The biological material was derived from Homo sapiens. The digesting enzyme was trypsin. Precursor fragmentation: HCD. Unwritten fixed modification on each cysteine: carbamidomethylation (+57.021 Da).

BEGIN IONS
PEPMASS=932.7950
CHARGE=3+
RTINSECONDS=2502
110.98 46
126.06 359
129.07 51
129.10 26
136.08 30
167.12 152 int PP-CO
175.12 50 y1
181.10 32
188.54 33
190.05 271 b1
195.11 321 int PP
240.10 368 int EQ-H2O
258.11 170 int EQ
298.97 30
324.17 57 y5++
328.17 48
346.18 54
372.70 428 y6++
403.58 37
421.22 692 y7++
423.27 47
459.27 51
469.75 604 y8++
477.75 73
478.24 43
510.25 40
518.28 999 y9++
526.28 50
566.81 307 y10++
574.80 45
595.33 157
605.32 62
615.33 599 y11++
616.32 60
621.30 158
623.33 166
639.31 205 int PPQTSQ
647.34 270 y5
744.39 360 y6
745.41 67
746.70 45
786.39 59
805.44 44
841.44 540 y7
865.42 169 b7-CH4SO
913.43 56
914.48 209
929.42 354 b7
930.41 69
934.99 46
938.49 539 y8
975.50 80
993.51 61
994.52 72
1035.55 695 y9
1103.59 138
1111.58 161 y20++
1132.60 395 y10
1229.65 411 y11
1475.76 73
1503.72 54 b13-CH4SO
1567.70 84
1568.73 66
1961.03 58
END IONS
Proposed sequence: (ac)-M(ox)EQQPTRPPQTSQPPPPPPPMPFR, probability 0.90
Modifications: acetylation on the N-terminus and oxidation on M1; Molecular formula: C124H190N34O36S2; Cleavages seen: 11 of 23; From protein: ELL-associated factor 1 (EAF1, Q96JC9); Location: 123-146; Measured neutral mass: 2795.363 Da; Residues the ladder does not order: E2-Q4, P5-R7, P8-Q13, P20-F23